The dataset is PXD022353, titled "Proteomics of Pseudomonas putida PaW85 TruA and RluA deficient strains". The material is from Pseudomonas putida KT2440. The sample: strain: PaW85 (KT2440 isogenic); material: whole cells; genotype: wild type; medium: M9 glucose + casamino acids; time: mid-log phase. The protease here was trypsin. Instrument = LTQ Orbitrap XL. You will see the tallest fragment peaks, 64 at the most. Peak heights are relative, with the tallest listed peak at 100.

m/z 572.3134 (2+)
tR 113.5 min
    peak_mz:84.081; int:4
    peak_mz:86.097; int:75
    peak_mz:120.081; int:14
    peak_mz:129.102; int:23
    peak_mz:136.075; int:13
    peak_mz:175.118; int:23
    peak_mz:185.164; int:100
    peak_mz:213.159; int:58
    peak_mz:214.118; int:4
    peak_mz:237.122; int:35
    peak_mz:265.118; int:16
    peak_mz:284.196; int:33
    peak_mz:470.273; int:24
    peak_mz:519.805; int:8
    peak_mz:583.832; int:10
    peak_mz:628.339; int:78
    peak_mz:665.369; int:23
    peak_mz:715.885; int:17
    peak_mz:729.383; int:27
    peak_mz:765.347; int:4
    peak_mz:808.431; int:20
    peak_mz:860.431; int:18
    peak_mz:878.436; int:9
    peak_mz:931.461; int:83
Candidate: LVAMTPAGLDR (99%)
Theoretical neutral mass: 1142.6118 Da
Precursor error: +0.4 ppm
Matched intensity: 69%
Bond coverage: 5 of 10
Neutral mass: 1142.612 Da
Residues whose order the peaks leave open: L1-V2, P6-D10
Ions assigned:
86.097,immonium L/I
175.118,y1+
185.164,a2+
213.159,b2+
284.196,b3+
628.339,y6+
729.383,y7+
860.431,y8+
931.461,y9+